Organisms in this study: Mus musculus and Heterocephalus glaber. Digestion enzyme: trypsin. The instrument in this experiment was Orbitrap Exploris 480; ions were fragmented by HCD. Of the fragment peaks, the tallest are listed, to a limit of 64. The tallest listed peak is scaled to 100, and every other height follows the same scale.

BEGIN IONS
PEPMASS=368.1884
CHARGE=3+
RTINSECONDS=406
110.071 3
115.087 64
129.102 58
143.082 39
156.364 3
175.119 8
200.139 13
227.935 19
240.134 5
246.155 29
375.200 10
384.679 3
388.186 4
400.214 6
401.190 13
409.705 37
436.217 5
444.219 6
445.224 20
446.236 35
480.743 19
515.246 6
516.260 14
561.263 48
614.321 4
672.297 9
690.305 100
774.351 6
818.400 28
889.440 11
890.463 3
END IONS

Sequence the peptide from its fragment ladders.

The neutral mass is 1101.543 Da for the 3+ precursor at m/z 368.1884.

y ions read from the C-terminal end; the starting point is water plus a proton (19.018):
y1 175.119: +156.101 = R
y2 246.155: +71.036 = A
y3 375.200: +129.045 = E
y4 446.236: +71.036 = A
y5 561.263: +115.027 = D
y6 690.305: +129.042 = E
y7 818.400: +128.095 = K
y8 889.440: +71.040 = A
What is left from the last y ion to MH+: 213.11 = possibly G + R, or N + V

The steps fix (213.11 Da)AKEDAEAR, where a mass stands for residues that they leave open.

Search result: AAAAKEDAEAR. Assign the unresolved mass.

Gap 213.11 -> AAA (213.111)
The whole peptide comes to 1101.541 Da, against 1101.543 measured.

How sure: 0.99
Annotation: 690.305 [y6] | 115.087 [a2] | 561.263 [y5] | 143.082 [b2] | 409.705 [y7 2+] | 446.236 [y4] | 246.155 [y2] | 818.400 [y7] | 445.224 [y8 2+] | 480.743 [y9 2+] | 516.260 [y10 2+] | 401.190 [y7-NH3 2+] | 200.139 [int AK] | 889.440 [y8] | 375.200 [y3] | 672.297 [y6-H2O] | 175.119 [y1] | 436.217 [y8-H2O 2+]